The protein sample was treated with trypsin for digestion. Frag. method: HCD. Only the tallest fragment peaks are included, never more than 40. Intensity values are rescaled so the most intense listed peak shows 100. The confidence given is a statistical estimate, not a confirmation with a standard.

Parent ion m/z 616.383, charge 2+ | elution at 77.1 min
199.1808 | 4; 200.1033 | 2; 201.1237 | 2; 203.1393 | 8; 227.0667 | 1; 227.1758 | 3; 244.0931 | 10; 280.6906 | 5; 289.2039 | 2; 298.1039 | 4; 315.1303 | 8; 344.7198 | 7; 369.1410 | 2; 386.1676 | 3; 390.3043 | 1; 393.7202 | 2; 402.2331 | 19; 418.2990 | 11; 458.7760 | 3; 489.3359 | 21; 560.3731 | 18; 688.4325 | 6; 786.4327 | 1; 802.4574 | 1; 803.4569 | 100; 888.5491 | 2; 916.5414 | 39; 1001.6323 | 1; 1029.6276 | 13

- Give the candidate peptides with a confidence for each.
  1) (tmtpro)-IAAQDLLLA (firm)

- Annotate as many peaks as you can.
  internal LL-CO (199.1808); internal AQ (200.1033); y2+ (203.1393); internal LL (227.1758); internal QD (244.0931); internal AQD (315.1303); internal AAQD (386.1676); a1+ (390.3043); b1+ (418.2990); b2+ (489.3359); b3+ (560.3731); b4+ (688.4325); b5-NH3+ (786.4327); b5+ (803.4569); a6+ (888.5491); b6+ (916.5414); a7+ (1001.6323); b7+ (1029.6276)

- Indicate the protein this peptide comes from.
  Importin-9 (Ipo9, Q91YE6), residues 400 to 408.

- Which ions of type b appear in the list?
  b1, b2, b3, b4, b5, b6 and b7.

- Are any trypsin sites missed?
  No.